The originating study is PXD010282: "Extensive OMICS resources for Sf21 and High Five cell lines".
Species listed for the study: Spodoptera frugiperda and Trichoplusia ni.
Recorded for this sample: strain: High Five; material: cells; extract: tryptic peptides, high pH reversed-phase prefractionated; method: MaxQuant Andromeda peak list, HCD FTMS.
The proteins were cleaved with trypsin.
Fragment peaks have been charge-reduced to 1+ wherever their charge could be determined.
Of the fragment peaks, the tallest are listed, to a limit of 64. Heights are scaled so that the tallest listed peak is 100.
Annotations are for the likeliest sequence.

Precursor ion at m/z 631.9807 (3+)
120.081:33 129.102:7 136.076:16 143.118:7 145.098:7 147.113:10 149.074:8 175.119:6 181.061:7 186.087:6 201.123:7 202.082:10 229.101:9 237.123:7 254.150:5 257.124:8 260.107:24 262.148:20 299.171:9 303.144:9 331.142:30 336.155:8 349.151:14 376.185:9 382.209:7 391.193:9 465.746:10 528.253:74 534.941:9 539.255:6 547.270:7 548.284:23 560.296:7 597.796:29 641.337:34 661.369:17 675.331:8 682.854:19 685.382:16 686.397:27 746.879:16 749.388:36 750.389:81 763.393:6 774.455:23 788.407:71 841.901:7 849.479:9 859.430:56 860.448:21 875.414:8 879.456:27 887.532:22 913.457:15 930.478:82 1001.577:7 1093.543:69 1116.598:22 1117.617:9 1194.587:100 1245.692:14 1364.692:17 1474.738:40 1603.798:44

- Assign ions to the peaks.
  175.119: y1 +R
262.148: y2 +S
391.193: y3 +E
528.253: y4 +H
641.337: y5 +I
788.407: y6 +F
859.430: y7 +A
930.478: y8 +A
465.746: y8++
1093.543: y9 +Y
547.270: y9++
1194.587: y10 +T
597.796: y10++
1364.692: y12 +GI
682.854: y12++
746.879: y13++ +Q
913.457: y8-NH3
1474.738: y13-H2O
1603.798: y14-NH3
186.087: internal-QG
257.124: internal-QQ
260.107: internal-MQ
299.171: internal-QGI
331.142: internal-AMQ
336.155: internal-TYA
120.081: imm. F
136.076: imm. Y

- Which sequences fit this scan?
  1. AAMQQGITYAAFIHESR	almost certain, 99%